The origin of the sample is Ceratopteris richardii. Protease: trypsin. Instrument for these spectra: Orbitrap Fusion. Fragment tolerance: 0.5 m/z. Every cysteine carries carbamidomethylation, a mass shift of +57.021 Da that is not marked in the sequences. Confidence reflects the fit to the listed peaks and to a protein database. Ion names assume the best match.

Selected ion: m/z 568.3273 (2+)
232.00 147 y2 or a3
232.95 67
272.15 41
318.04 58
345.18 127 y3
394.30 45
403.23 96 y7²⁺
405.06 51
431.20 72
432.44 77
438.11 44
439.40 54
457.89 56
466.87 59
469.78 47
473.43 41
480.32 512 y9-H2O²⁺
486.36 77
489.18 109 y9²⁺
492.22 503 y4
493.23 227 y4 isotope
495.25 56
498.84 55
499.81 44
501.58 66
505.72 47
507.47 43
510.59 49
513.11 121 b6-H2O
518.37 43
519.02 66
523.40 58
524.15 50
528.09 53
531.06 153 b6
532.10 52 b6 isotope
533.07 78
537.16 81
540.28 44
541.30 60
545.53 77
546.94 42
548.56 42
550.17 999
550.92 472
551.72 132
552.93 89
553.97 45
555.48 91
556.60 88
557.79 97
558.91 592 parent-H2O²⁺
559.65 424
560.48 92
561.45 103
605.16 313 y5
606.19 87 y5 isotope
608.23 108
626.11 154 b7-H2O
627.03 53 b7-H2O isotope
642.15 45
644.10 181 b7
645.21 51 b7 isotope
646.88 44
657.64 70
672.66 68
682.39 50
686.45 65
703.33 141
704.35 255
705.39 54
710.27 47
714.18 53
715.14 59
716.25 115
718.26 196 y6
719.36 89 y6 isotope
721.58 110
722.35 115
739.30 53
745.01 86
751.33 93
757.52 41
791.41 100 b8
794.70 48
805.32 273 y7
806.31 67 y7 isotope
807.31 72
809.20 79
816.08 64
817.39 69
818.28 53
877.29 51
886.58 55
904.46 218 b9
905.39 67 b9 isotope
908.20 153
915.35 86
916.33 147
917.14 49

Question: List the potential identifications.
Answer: ASTASLLFLGR
Estimated confidence: near certain, 99%

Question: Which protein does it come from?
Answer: Photosystem I reaction center subunit V, chloroplastic (KP509_06G070700, A0A8T2UH90), residues 71 to 81.

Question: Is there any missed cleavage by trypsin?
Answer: None present.